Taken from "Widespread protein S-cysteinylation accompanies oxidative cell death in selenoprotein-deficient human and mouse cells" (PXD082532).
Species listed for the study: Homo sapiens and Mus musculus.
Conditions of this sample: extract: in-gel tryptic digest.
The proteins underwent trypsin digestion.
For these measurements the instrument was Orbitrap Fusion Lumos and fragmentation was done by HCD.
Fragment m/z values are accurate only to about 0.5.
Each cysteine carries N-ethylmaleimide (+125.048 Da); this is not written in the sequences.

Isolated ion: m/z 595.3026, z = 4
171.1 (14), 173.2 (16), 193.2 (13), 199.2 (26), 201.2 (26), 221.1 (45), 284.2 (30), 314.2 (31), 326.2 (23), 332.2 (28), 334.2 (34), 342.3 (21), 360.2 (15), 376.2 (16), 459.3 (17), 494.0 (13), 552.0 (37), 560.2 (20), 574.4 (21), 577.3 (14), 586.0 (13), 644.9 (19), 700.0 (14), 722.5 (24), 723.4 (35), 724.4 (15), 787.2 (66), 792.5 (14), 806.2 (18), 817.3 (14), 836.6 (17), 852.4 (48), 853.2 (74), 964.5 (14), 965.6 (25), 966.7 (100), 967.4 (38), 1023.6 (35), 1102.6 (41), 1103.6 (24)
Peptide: YGIICMEDLIHEIYTVGKR
P(correct): 99%
Precursor error: +0.1 ppm | Intensity explained: 55% | Cleavages seen: 13 of 18 | Taxon: Homo sapiens | Neutral mass: 2377.181 Da | Stretches of unproven order: Y1-G2, D8-I10, G17-R19
Annotated peaks: 360.2 (y3), 459.3 (y4), 560.2 (y5), 723.4 (y6), 836.6 (y7), 965.6 (y8), 552.0 (y9++), 722.5 (y12++), 787.2 (y13++), 852.4 (y14++), 966.7 (y15++), 644.9 (y15+++), 221.1 (b2), 334.2 (b3), 806.2 (b6), 342.3 (y3-H2O), 193.2 (a2), 1102.6 (y9 or b18++), 724.4 (y6 iso1)